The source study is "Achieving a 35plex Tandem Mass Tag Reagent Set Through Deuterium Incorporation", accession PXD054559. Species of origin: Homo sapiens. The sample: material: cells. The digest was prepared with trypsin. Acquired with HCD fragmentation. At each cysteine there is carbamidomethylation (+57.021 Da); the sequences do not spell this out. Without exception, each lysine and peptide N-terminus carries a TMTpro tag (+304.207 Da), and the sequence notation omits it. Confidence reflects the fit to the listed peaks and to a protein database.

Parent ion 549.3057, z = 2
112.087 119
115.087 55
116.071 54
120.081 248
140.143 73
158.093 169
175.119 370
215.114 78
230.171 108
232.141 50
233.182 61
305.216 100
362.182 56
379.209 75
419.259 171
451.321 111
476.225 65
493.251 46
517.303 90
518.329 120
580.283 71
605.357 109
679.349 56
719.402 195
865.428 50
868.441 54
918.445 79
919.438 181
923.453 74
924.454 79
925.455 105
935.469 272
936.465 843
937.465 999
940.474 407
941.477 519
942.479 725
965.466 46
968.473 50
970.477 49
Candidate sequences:
1. NVSNFGR - 0.99
Molecular formula: C41[13C]7H77N13[15N]2O14
Mass error: +1.7 ppm
Explained intensity: 29%
Cleavages seen: 6 of 6
Taxon: Homo sapiens
Peptide ends: one end was not made by the enzyme
Stretches of unproven order: none
Peak labels: y1 = 175.119, y2 = 232.141, y3 = 379.209, y4 = 493.251, y5 = 580.283, y6 = 679.349, b1 = 419.259, b2 = 518.329, b3 = 605.357, b4 = 719.402, y1-NH3 = 158.093, y2-NH3 = 215.114, y3-NH3 = 362.182, y4-NH3 = 476.225, immonium R-NH3 = 112.087, immonium F = 120.081, intact tag = 305.216